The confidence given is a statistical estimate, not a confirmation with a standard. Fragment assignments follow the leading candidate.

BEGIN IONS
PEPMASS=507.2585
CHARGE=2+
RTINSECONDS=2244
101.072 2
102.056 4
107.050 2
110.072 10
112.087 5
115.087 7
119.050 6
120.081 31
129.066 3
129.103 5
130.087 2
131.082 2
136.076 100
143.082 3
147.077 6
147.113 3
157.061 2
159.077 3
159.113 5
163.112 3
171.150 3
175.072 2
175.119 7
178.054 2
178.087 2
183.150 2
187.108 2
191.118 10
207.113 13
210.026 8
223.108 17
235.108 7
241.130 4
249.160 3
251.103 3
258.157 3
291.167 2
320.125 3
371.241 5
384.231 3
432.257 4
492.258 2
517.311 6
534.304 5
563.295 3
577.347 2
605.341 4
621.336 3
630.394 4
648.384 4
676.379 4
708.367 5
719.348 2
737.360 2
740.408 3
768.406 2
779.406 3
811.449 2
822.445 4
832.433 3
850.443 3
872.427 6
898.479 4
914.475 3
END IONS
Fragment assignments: 175.119 y1; 258.157 y2; 371.241 y3; 534.304 y4; 621.336 y5; 708.367 y6; 779.406 y7; 850.443 y8; 235.108 b2; 241.130 y2-NH3; 832.433 y8-H2O; 207.113 a2; 115.087 int(AA-CO); 131.082 int(AS-CO); 143.082 int(AA); 147.077 int(SS-CO); 157.061 int(SS-H2O); 159.077 int(AS); 175.072 int(SS); 223.108 int(SY-CO); 251.103 int(SY); 112.087 immonium R-NH3; 136.076 immonium Y
Hits:
1. YAASSYLT[Dehydrated]R 0.75
Precursor neutral mass: 1012.502 Da

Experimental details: The analysed material came from Equus caballus. Sample conditions: material: synovial fluid; extract: native (no depletion). Digestion: trypsin. Mass spectrometer used: Q Exactive.